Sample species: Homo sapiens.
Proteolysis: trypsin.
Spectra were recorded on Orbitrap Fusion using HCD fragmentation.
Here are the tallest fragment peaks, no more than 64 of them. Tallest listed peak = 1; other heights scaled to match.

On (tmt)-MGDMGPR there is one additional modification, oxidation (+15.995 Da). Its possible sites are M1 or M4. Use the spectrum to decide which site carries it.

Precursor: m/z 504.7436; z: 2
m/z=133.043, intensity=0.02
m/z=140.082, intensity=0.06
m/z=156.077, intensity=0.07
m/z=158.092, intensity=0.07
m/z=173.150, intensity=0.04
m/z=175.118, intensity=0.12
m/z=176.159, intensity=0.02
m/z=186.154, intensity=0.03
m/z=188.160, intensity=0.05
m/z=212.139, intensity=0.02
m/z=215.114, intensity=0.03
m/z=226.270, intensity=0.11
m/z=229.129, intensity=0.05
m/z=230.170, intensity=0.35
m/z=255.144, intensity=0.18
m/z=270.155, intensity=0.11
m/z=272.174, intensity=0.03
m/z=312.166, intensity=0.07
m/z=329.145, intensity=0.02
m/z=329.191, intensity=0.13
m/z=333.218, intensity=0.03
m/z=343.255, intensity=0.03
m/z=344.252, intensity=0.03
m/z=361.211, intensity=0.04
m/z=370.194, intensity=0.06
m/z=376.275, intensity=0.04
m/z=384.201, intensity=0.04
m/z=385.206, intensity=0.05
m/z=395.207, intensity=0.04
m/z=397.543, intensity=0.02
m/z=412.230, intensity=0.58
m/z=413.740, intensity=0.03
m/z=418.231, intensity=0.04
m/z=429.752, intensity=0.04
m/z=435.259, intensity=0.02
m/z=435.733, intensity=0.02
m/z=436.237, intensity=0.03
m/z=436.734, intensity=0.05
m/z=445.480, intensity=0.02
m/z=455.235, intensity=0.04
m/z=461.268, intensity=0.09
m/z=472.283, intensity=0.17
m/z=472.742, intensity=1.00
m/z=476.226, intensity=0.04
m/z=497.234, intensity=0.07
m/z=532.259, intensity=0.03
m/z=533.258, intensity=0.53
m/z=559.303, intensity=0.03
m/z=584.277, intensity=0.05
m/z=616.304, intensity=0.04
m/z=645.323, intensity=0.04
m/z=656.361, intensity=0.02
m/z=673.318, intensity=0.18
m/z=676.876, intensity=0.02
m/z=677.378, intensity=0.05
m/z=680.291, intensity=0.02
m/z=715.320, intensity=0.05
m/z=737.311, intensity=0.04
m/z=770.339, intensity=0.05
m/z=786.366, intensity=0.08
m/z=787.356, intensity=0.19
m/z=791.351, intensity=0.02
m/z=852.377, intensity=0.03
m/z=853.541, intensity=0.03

Modification site M4, peptide (tmt)-MGDM(ox)GPR. M4 fits b1 at 361.211, b2 at 418.231 and b3 at 533.258; the alternative, M1, fails to.

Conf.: 99%
Fragment matches: 175.12 (y1), 329.19 (y3), 476.23 (y4), 361.21 (b1), 418.23 (b2), 533.26 (b3), 680.29 (b4), 737.31 (b5), 158.09 (y1-NH3), 255.14 (y2-NH3), 312.17 (y3-NH3), 412.23 (y4-CH4SO), 584.28 (y6-CH4SO), 673.32 (b5-CH4SO), 333.22 (a1), 472.74 (p-CH4SO++), 230.17 (tag ion)